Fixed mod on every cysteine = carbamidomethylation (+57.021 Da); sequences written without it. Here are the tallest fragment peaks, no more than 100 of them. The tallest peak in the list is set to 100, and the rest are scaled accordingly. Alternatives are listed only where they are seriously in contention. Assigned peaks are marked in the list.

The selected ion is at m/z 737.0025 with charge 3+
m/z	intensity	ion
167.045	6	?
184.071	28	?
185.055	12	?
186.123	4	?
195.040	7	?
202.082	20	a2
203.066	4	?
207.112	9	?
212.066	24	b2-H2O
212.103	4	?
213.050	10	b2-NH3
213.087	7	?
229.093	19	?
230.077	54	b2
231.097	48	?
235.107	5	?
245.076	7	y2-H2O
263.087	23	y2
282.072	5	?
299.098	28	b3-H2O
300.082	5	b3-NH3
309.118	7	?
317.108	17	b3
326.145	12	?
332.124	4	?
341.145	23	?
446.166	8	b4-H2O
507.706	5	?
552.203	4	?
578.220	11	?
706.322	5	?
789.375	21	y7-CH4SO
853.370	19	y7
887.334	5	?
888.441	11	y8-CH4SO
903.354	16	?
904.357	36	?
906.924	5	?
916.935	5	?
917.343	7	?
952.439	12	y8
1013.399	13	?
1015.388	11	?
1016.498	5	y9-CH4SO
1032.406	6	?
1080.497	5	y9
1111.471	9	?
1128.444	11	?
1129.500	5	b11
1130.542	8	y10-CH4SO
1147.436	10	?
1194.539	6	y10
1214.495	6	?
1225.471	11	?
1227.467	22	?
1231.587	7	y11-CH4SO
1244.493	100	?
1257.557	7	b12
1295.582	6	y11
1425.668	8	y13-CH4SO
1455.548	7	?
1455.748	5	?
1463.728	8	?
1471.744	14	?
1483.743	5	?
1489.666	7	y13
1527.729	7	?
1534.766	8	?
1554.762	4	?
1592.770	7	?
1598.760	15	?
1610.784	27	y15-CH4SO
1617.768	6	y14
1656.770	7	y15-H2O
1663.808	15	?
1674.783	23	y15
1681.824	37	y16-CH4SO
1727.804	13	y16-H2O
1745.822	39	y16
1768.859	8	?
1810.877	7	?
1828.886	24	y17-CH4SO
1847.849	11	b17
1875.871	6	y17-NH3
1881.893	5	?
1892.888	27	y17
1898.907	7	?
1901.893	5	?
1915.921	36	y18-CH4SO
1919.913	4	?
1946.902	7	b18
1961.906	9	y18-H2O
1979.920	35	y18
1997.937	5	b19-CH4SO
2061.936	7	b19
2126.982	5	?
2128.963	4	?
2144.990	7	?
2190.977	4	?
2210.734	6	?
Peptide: NDSFAGKGHTNQVSRM(+15.99)TVDE
How sure: near certain
Other candidates: n/a
Chemical formula: C89H141N29O35S; Theoretical neutral mass: 2207.9866 Da; Bonds covered: 14 of 19; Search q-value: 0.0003; Source protein: WD repeat-containing protein 1 (WDR1, O75083); Neutral mass: 2207.986 Da; Stretches of unproven order: N1-D2, G8-H9, S14-T17

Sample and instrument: The sample is from Homo sapiens. Affinity- and ion-exchange-purified Sgk3 was reduced, alkylated with iodoacetamide, digested with GluC in urea/ammonium bicarbonate, and desalted on C18 stagetips. Nano-LC on a C18 column with a 60 min gradient, then data-dependent HCD on a Q Exactive HF or HF-X. Cleavage enzyme: Glu-C. Fragment m/z values are singly charged equivalents where a charge could be assigned, and as recorded otherwise.